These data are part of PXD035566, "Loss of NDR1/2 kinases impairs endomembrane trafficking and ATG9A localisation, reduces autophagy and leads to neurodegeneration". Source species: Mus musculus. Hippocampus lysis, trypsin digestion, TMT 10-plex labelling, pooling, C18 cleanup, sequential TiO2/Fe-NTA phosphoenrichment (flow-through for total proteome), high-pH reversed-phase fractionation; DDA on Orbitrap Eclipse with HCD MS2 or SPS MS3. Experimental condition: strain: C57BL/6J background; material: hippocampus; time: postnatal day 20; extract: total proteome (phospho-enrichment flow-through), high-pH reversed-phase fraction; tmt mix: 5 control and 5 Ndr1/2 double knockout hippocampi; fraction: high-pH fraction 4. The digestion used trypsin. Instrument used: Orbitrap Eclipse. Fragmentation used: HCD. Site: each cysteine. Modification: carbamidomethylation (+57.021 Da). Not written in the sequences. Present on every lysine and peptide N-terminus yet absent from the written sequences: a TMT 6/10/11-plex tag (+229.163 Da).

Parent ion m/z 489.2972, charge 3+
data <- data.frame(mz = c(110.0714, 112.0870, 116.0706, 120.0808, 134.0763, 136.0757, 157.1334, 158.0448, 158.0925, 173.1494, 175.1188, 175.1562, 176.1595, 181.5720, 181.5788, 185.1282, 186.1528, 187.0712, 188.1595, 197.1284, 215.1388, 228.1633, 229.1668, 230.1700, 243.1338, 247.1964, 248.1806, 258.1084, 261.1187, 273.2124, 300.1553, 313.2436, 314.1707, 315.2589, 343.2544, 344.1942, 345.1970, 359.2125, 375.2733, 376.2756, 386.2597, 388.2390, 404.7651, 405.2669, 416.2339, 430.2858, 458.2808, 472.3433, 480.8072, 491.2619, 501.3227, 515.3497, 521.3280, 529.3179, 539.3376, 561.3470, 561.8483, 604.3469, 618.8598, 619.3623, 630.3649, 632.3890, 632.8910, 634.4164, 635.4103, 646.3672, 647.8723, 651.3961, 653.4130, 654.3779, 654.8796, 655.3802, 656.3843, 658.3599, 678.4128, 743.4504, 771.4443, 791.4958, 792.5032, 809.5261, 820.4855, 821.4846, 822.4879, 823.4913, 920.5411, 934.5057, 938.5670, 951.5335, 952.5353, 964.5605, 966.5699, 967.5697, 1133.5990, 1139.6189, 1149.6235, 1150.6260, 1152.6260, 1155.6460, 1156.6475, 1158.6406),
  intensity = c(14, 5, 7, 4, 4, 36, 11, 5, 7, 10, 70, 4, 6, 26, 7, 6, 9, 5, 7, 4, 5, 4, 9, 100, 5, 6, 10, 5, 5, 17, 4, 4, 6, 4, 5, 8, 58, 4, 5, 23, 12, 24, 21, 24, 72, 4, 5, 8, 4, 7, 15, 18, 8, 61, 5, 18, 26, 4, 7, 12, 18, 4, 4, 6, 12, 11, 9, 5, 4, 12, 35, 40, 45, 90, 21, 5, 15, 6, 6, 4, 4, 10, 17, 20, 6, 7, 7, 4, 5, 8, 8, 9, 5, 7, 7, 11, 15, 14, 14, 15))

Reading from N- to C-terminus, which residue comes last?
It is arginine (R).

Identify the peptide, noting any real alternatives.
DALEIYKR
Confidence: near certain

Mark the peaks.
112.0870 [imm. R-NH3] | 136.0757 [imm. Y] | 158.0925 [y1-NH3+] | 175.1188 [y1+] | 230.1700 [whole tag] | 314.1707 [int. ALE] | 345.1970 [b1+] | 388.2390 [a2+] | 404.7651 [y4++] | 416.2339 [b2+] | 501.3227 [a3+] | 515.3497 [y2-NH3+] | 529.3179 [b3+] | 561.3470 [y7++] | 630.3649 [a4+] | 634.4164 [int. IYK] | 658.3599 [b4+] | 678.4128 [y3-NH3+] | 743.4504 [a5+] | 771.4443 [b5+] | 791.4958 [y4-NH3+] | 920.5411 [y5-NH3+] | 934.5057 [b6+]